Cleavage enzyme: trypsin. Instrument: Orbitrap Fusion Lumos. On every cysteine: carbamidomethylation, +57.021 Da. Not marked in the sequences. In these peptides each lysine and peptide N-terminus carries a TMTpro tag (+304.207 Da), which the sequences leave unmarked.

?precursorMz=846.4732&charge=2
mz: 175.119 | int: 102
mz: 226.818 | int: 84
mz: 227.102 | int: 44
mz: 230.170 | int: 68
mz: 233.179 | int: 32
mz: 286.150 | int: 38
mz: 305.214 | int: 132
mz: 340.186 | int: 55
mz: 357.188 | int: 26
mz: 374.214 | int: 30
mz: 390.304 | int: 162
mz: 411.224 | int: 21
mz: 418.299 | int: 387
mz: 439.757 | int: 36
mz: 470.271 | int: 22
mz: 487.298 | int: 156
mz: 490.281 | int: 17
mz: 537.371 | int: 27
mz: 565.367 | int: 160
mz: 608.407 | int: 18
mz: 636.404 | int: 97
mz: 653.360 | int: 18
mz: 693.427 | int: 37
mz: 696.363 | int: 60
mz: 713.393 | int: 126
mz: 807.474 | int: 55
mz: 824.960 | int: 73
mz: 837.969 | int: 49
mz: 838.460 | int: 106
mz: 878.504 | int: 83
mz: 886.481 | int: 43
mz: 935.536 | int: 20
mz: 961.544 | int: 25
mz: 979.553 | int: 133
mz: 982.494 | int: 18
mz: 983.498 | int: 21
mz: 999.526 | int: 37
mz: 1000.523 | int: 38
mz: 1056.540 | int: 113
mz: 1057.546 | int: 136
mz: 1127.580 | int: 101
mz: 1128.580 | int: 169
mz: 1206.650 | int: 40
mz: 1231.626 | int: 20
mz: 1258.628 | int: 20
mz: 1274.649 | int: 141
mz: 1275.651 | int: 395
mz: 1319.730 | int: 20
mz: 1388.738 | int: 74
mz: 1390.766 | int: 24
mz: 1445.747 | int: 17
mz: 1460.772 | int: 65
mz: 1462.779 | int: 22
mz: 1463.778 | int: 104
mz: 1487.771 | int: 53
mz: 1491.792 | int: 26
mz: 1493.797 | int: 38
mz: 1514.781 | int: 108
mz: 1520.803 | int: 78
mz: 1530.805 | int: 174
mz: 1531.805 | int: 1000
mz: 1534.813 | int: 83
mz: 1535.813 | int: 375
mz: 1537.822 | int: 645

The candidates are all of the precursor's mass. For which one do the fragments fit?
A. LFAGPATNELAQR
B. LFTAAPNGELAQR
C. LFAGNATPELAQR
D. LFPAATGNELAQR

C
In terms of matched b and y ions, the counts are 11 for A, 7 for B, 15 for C and 7 for D.

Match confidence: 0.99
Peak annotations:
y1: 175.119
y2-NH3: 286.150
intact tag: 305.214
int. PEL: 340.186
y3-NH3: 357.188
y3: 374.214
a1: 390.304
int. PELA: 411.224
b1: 418.299
y4-NH3: 470.271
y4: 487.298
a2: 537.371
b2: 565.367
a3: 608.407
b3: 636.404
b4: 693.427
y6-NH3: 696.363
y6: 713.393
b5: 807.474
b6: 878.504
b7-H2O: 961.544
b7: 979.553
y9-NH3: 982.494
y9-NH3 iso1: 983.498
y9: 999.526
y9 iso1: 1000.523
y10: 1056.540
y10 iso1: 1057.546
y11: 1127.580
y12: 1274.649